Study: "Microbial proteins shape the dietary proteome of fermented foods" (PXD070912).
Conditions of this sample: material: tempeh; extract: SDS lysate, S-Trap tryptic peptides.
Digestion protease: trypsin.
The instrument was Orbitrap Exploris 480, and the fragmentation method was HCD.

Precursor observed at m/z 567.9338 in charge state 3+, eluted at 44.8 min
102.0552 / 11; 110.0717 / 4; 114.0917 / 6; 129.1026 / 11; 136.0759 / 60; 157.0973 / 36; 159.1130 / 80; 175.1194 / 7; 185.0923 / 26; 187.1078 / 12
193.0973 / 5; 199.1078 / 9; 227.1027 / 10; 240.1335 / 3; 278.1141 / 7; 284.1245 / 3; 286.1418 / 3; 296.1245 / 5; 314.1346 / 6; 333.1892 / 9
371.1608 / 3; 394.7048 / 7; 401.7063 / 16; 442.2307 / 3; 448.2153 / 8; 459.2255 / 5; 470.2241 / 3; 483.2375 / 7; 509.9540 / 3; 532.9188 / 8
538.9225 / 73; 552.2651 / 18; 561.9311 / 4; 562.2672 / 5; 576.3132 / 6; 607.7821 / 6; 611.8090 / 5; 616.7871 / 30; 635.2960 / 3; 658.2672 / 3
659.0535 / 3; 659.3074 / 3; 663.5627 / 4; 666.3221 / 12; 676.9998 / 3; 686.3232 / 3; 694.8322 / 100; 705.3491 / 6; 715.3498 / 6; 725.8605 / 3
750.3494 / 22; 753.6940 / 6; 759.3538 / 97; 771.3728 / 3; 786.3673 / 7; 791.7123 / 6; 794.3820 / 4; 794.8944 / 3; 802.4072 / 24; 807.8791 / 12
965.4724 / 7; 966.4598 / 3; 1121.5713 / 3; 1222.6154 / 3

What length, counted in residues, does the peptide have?
It has 14 residues.

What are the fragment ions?
102.0552,immonium E
157.0973,a(2)
175.1194,y(1)
185.0923,b(2)
199.1078,int(PE-CO)
227.1027,int(PE)
284.1245,int(PEG)
286.1418,a(3)
296.1245,b(3)-H2O
314.1346,b(3)
371.1608,b(4)
394.7048,y(6) 2+
442.2307,a(5)
459.2255,y(7) 2+
470.2241,b(5)
538.9225,y(13) 3+
552.2651,y(8) 2+
561.9311,precursor-H2O 3+
562.2672,precursor-H2O 3+ isotope
607.7821,y(9)-H2O 2+
616.7871,y(9) 2+
666.3221,y(10) 2+
686.3232,y(11)-NH3 2+
694.8322,y(11) 2+
750.3494,y(12)-H2O 2+
759.3538,y(12) 2+
771.3728,y(6)-NH3
807.8791,y(13) 2+

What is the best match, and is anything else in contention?
SPEGVEWEQEEARR
Match probability: 0.99
Next best: -
Apparently also in the isolation window: SVGGYNDDANKQHDITGVYPEKDTGR, charge 5, m/z 568.07; its peaks: b(2) 187.1078, y(3) 333.1892, y(4) 448.2153, y(5) 576.3132, y(6) 705.3491, y(7) 802.4072, y(8) 965.4724, y(11) 1222.6154